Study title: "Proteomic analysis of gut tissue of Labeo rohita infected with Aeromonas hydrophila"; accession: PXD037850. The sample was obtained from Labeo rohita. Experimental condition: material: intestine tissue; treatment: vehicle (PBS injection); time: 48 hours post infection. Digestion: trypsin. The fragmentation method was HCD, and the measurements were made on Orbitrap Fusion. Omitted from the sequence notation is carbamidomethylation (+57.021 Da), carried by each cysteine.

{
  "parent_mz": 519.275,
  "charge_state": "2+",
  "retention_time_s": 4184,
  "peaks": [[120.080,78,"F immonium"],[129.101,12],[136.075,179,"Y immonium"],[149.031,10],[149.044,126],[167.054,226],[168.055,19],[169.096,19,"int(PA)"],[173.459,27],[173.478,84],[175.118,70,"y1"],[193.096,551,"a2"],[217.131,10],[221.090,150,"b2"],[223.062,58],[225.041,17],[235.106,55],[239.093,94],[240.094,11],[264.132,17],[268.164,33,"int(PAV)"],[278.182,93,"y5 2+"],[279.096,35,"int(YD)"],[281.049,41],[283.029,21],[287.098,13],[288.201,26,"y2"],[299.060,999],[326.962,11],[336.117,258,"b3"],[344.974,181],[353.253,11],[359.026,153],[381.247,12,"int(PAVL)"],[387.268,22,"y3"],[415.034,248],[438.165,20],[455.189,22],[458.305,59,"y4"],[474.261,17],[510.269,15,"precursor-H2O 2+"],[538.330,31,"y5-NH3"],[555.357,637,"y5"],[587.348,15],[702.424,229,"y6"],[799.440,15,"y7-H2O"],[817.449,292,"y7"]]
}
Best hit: GYDFPAVLR (85%) or GYDFPAVIR (15%)
PTMs: none | Share of listed intensity explained: 53% | Backbone bonds with an ion: 7 of 8